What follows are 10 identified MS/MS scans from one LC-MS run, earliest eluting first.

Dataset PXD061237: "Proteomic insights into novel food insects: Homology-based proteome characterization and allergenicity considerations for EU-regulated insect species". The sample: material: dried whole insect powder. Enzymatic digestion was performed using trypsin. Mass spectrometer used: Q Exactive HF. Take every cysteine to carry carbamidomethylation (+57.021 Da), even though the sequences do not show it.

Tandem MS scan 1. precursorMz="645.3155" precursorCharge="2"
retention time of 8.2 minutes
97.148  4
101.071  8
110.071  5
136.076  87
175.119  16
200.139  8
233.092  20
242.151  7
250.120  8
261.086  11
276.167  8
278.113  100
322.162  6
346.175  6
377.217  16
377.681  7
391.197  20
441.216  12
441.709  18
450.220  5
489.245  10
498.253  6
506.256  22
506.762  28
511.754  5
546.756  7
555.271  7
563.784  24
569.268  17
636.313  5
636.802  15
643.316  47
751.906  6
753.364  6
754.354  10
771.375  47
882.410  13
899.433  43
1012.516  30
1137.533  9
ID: YNLQQHETTR
Match probability: 99%
PTMs: none
Calculated monoisotopic mass: 1288.6160 Da
Bond coverage: 9 of 9
Fragment ions:
175.119: y1
276.167: y2
377.217: y3
506.256: y4
643.316: y5
322.162: y5²⁺
771.375: y6
899.433: y7
450.220: y7²⁺
1012.516: y8
506.762: y8²⁺
563.784: y9²⁺
278.113: b2
391.197: b3
753.364: y6-H2O
754.354: y6-NH3
377.681: y6-NH3²⁺
882.410: y7-NH3
441.216: y7-H2O²⁺
441.709: y7-NH3²⁺
498.253: y8-NH3²⁺
555.271: y9-NH3²⁺
261.086: b2-NH3
250.120: a2
636.313: precursor-H2O²⁺
636.802: precursor-NH3²⁺
242.151: int LQ
101.071: immonium Q
110.071: immonium H
136.076: immonium Y

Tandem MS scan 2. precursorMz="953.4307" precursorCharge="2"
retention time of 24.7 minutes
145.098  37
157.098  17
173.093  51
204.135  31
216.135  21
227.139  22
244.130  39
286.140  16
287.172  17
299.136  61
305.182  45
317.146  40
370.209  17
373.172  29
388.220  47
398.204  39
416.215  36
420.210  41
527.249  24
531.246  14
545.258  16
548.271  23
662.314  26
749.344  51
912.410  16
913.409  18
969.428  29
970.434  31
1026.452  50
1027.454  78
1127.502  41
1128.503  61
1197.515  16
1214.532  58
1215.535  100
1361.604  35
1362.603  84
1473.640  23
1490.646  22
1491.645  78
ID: TASGVEFSTGGYSNQDTGK
Match probability: 99%
PTMs: none
Calculated monoisotopic mass: 1904.8388 Da
Bond coverage: 15 of 18
Fragment ions:
204.135: y2
305.182: y3
420.210: y4
548.271: y5
662.314: y6
749.344: y7
912.410: y8
969.428: y9
1026.452: y10
1127.502: y11
1214.532: y12
1361.604: y13
1490.646: y14
173.093: b2
317.146: b4
416.215: b5
545.258: b6
287.172: y3-H2O
531.246: y5-NH3
1197.515: y12-NH3
299.136: b4-H2O
398.204: b5-H2O
527.249: b6-H2O
145.098: a2
388.220: a5
157.098: int GV
244.130: int SGV
286.140: int GVE
373.172: int SGVE
913.409: y8 iso1
970.434: y9 iso1

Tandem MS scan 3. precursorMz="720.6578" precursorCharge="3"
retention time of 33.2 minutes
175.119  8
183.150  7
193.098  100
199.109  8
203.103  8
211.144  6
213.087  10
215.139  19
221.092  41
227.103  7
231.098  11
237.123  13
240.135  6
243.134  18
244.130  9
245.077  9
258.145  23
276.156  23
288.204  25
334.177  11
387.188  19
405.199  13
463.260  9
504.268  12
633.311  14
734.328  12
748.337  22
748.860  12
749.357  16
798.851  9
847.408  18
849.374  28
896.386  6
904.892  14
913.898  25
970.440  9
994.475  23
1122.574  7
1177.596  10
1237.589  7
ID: GYIETEDDDKFVDEVEEK
Match probability: 99%
PTMs: none
Calculated monoisotopic mass: 2158.9430 Da
Bond coverage: 14 of 17
Fragment ions:
276.156: y2
405.199: y3
203.103: y3²⁺
504.268: y4
633.311: y5
748.337: y6
847.408: y7
994.475: y8
1122.574: y9
1237.589: y10
734.328: y12²⁺
798.851: y13²⁺
849.374: y14²⁺
913.898: y15²⁺
970.440: y16²⁺
221.092: b2
334.177: b3
258.145: y2-H2O
387.188: y3-H2O
904.892: y15-H2O²⁺
193.098: a2
213.087: int ET-H2O
215.139: int IE-CO
231.098: int ET
243.134: int IE
244.130: int DK
245.077: int ED

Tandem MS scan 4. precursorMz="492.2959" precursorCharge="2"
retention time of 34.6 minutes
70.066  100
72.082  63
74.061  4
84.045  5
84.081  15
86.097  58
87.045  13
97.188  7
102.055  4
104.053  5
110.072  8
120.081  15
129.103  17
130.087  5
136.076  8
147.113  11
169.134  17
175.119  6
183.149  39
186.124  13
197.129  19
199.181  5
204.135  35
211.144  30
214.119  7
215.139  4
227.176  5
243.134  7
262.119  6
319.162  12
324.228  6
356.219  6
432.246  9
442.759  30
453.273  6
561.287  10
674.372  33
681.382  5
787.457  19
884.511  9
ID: VPLLEIDGK
Match probability: 99%
PTMs: none
Calculated monoisotopic mass: 982.5699 Da
Bond coverage: 8 of 8
Fragment ions:
147.113: y1
204.135: y2
319.162: y3
432.246: y4
561.287: y5
674.372: y6
787.457: y7
884.511: y8
442.759: y8²⁺
197.129: b2
129.103: y1-H2O
130.087: y1-NH3
186.124: y2-H2O
169.134: a2
183.149: int PL-CO
199.181: int LL-CO
211.144: int PL
215.139: int LE-CO
227.176: int LL
243.134: int LE
324.228: int PLL
356.219: int LLE
453.273: int PLLE
681.382: int PLLEID
70.066: immonium P
72.082: immonium V
84.045: immonium E-H2O
84.081: immonium K-NH3
86.097: immonium L/I
102.055: immonium E

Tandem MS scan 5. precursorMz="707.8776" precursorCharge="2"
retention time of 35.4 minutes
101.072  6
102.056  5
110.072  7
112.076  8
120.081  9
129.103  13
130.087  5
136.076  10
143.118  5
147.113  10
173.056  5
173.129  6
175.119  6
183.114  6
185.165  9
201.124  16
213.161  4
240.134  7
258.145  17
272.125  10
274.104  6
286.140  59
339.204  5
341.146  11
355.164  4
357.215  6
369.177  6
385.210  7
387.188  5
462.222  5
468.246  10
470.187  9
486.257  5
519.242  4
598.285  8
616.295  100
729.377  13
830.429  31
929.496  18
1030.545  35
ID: GDLVTVTLPGGEEK
Match probability: 99%
PTMs: none
Calculated monoisotopic mass: 1413.7351 Da
Bond coverage: 10 of 13
Fragment ions:
147.113: y1
462.222: y4
519.242: y5
616.295: y6
729.377: y7
830.429: y8
929.496: y9
1030.545: y10
173.056: b2
286.140: b3
385.210: b4
486.257: b5
129.103: y1-H2O
130.087: y1-NH3
387.188: y3-H2O
598.285: y6-H2O
468.246: b5-H2O
258.145: a3
357.215: a4
173.129: int VT-CO
183.114: int VT-H2O
185.165: int LV-CO
201.124: int VT
213.161: int LV
341.146: int PGGE
470.187: int PGGEE
102.056: immonium E

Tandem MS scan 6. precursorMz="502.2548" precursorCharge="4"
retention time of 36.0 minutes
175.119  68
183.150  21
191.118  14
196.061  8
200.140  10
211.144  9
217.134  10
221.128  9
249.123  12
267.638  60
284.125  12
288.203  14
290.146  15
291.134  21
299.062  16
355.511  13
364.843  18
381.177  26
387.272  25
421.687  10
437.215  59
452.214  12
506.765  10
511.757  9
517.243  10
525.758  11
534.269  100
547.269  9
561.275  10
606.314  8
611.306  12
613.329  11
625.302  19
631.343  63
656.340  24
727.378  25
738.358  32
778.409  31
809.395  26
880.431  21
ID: NPILEHGDLHAAGFPFDR
Match probability: 90%
PTMs: none
Calculated monoisotopic mass: 2004.9806 Da
Bond coverage: 8 of 17
Fragment ions:
175.119: y1
290.146: y2
437.215: y3
534.269: y4
267.638: y4²⁺
738.358: y6
809.395: y7
880.431: y8
561.275: y15³⁺
517.243: y4-NH3
183.150: int PI-CO
211.144: int PI

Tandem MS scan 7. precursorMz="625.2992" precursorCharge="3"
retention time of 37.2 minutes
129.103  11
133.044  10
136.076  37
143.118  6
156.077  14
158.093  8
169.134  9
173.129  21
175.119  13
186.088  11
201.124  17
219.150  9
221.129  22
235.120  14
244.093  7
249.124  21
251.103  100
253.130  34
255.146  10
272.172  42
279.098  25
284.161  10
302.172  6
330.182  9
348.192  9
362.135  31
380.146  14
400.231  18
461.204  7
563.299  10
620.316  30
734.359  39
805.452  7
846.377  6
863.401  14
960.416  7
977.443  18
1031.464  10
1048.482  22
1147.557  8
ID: DYTVTFVANENGYQPR
Match probability: 99%
PTMs: none
Calculated monoisotopic mass: 1872.8642 Da
Bond coverage: 12 of 15
Fragment ions:
175.119: y1
272.172: y2
400.231: y3
563.299: y4
620.316: y5
734.359: y6
863.401: y7
977.443: y8
1048.482: y9
1147.557: y10
279.098: b2
380.146: b3
158.093: y1-NH3
255.146: y2-NH3
846.377: y7-NH3
960.416: y8-NH3
1031.464: y9-NH3
362.135: b3-H2O
461.204: b4-H2O
251.103: a2
173.129: int TV-CO
186.088: int AN
201.124: int TV
221.129: int TF-CO
244.093: int NE
249.124: int TF
284.161: int TVT-H2O
302.172: int TVT
330.182: int VTF-H2O
348.192: int VTF
136.076: immonium Y

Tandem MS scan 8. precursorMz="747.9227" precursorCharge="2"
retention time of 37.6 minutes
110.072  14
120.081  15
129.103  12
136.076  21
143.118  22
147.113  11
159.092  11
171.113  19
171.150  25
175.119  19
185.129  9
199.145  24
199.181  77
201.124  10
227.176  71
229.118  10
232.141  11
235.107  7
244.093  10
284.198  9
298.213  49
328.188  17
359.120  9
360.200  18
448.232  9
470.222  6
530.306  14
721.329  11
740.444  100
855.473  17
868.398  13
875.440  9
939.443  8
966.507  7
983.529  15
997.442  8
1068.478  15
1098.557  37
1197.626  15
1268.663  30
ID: IIAVDQDPLGIQGR
Match probability: 99%
PTMs: none
Calculated monoisotopic mass: 1493.8202 Da
Bond coverage: 10 of 13
Fragment ions:
175.119: y1
232.141: y2
360.200: y3
530.306: y5
740.444: y7
855.473: y8
983.529: y9
1098.557: y10
1197.626: y11
1268.663: y12
227.176: b2
298.213: b3
966.507: y9-NH3
199.181: a2
143.118: int AV-CO
171.113: int AV
185.129: int IA
244.093: int DQ
284.198: int IAV
359.120: int DQD

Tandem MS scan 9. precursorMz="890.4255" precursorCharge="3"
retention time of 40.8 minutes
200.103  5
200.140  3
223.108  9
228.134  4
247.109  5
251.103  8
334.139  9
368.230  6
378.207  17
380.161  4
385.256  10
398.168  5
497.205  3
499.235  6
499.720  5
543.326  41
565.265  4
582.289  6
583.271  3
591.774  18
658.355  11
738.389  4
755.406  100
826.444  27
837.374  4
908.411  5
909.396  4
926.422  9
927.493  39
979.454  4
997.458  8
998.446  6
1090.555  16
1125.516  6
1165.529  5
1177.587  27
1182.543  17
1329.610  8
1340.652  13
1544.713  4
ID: AIGPNEDGTAAQGFYSYTAPDGTPIR
Match probability: 99%
PTMs: none
Calculated monoisotopic mass: 2668.2405 Da
Bond coverage: 14 of 25
Fragment ions:
385.256: y3
543.326: y5
658.355: y6
755.406: y7
378.207: y7²⁺
826.444: y8
927.493: y9
1090.555: y10
1177.587: y11
1340.652: y12
582.289: b6
926.422: b10
997.458: b11
1125.516: b12
1182.543: b13
1329.610: b14
368.230: y3-NH3
565.265: b6-NH3
837.374: b9-H2O
908.411: b10-H2O
909.396: b10-NH3
979.454: b11-H2O
200.103: int AQ
223.108: int YS-CO
251.103: int YS
398.168: int GPNE

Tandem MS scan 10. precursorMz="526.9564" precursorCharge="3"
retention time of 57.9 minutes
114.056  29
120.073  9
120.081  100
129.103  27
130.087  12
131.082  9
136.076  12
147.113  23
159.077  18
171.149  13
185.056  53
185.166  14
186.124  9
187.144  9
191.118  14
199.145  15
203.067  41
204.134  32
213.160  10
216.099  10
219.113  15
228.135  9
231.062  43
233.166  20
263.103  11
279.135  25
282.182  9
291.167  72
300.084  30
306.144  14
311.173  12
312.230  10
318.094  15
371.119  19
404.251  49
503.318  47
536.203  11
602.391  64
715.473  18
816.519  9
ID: DDSAFLNTLVVLSGK
Match probability: 99%
PTMs: none
Calculated monoisotopic mass: 1577.8301 Da
Bond coverage: 11 of 14
Fragment ions:
147.113: y1
204.134: y2
291.167: y3
404.251: y4
503.318: y5
602.391: y6
715.473: y7
816.519: y8
231.062: b2
318.094: b3
536.203: b5
129.103: y1-H2O
130.087: y1-NH3
186.124: y2-H2O
300.084: b3-H2O
371.119: b4-H2O
203.067: a2
131.082: int SA-CO
159.077: int SA
171.149: int VV-CO
185.166: int LV-CO
191.118: int AF-CO
199.145: int VV
213.160: int LV
216.099: int NT
219.113: int AF
228.135: int LN
306.144: int SAF
312.230: int LVV
120.081: immonium F